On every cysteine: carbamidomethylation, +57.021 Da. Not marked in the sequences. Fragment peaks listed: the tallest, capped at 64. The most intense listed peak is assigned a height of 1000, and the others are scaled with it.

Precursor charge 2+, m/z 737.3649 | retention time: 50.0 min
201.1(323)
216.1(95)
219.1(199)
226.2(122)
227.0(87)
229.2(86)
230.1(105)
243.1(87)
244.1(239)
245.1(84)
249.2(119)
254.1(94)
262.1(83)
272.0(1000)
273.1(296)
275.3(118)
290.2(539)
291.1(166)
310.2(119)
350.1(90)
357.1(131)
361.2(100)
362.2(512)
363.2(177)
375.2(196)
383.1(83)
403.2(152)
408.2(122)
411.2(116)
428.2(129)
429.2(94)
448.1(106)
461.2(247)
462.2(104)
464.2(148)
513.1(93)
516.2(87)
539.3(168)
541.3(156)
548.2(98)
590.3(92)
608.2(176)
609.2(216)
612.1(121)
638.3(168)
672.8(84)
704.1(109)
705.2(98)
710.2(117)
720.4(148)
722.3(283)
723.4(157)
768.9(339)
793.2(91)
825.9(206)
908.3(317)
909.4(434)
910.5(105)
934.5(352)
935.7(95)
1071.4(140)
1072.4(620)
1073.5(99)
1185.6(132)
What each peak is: y2 275.3, y3 362.2, y4 461.2, y5 608.2, y6 722.3, y7 908.3, y8 1071.4, b2 219.1, b3 290.2, b4 403.2, y5-H2O 590.3, b2-H2O 201.1, b3-H2O 272.0, b5-H2O 548.2, a3 262.1, a4 375.2, y3 M+1 363.2, y4 M+1 462.2, y6 M+1 723.4
Best match: MSALYWNFVSQK
Confidence: 99%
Calculated monoisotopic mass: 1472.7122 Da
Bond coverage: 9 of 11
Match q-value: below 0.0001
Protein: ESX secretion system protein YueB (yueB, O32101)
Neutral mass: 1472.715 Da
Stretches of unproven order: M1-S2, Q11-K12

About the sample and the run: Species: Bacillus subtilis subsp. subtilis NCIB 3610 = ATCC 6051 = DSM 10. Conditions of this sample: strain: NCIB 3610; material: pellicle biofilm cells; time: 28 h. The proteins had been digested by trypsin. Fragmentation was carried out by HCD. Expect fragment mass errors of up to 0.5 m/z.